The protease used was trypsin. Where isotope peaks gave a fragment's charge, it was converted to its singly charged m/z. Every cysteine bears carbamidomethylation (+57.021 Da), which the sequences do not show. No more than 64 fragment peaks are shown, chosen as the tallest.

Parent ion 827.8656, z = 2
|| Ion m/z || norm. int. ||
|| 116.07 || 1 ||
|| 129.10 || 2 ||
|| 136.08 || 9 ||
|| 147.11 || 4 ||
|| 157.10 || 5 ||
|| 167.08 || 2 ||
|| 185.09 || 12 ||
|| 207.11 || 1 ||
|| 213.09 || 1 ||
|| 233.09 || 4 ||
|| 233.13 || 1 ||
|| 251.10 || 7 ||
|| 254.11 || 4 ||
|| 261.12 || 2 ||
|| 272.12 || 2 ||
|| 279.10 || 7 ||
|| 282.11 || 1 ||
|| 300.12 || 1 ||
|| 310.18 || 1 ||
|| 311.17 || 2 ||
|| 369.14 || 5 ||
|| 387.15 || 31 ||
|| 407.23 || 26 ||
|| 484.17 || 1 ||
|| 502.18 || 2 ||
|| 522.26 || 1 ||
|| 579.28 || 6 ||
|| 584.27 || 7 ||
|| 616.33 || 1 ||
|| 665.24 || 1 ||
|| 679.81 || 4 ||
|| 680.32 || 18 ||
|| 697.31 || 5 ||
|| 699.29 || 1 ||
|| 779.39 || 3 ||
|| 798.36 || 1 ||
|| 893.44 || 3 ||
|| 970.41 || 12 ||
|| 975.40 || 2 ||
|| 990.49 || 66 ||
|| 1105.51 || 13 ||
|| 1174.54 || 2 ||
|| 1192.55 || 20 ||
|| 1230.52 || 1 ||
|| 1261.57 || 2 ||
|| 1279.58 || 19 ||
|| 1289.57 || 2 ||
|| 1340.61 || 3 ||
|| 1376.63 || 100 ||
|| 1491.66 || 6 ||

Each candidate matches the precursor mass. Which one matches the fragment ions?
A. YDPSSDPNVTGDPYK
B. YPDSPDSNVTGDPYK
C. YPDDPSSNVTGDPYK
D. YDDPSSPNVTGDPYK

The answer is A.

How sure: 0.99
Annotation: 129.10 is y1-H2O, 136.08 is imm(Y), 147.11 is y1, 157.10 is int(PS-CO), 167.08 is int(PS-H2O), 185.09 is int(PS), 213.09 is int(DP), 233.13 is int(PY-CO), 251.10 is a2, 254.11 is int(PSS-H2O), 261.12 is int(PY), 272.12 is int(PSS), 279.10 is b2, 282.11 is int(DPS-H2O), 300.12 is int(DPS), 310.18 is y2, 311.17 is int(PNV), 387.15 is int(DPSS), 407.23 is y3, 522.26 is y4, 579.28 is y5, 584.27 is int(PNVTGD), 665.24 is b6, 679.81 is y13-H2O^2, 680.32 is y6, 779.39 is y7, 893.44 is y8, 975.40 is b9, 990.49 is y9, 1105.51 is y10, 1174.54 is y11-H2O, 1192.55 is y11, 1261.57 is y12-H2O, 1279.58 is y12, 1376.63 is y13, 1491.66 is y14